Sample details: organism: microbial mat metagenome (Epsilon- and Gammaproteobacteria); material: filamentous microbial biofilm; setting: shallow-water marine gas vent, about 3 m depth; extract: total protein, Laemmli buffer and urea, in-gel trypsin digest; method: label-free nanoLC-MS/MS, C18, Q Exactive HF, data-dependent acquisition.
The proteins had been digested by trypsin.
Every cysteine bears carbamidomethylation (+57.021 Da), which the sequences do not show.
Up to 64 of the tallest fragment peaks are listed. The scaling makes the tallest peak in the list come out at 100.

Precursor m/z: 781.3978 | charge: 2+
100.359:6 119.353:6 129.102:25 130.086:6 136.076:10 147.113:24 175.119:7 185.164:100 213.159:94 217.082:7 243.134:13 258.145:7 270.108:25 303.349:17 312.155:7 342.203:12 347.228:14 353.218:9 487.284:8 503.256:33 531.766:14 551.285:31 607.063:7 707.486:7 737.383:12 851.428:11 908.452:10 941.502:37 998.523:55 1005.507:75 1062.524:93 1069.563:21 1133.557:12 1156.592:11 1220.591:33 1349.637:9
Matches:
- VLESAGPGNSVGM[Oxidation]SIK (99%)
Monoisotopic mass: 1560.7818 Da
Mass error: -0.5 ppm
Explained intensity: 88%
Backbone bonds with an ion: 11 of 15
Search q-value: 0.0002
Precursor neutral mass: 1560.781 Da
Residues whose order the peaks leave open: V1-L2, S10-V11, G12-M13, S14-I15
Peak annotations: y_1-H2O+ = 129.102 | y_1-NH3+ = 130.086 | y_1+ = 147.113 | a_2+ = 185.164 | b_2+ = 213.159 | int. ES = 217.082 | int. LE = 243.134 | b_3+ = 342.203 | y_3+ = 347.228 | y_5-CH4SO+ = 487.284 | y_10++ = 503.256 | y_11++ = 531.766 | y_5+ = 551.285 | y_7+ = 737.383 | y_8+ = 851.428 | y_9+ = 908.452 | y_10-CH4SO+ = 941.502 | y_11-CH4SO+ = 998.523 | y_10+ = 1005.507 | y_11+ = 1062.524 | y_12-CH4SO+ = 1069.563 | y_12+ = 1133.557 | y_13-CH4SO+ = 1156.592 | y_13+ = 1220.591 | y_14+ = 1349.637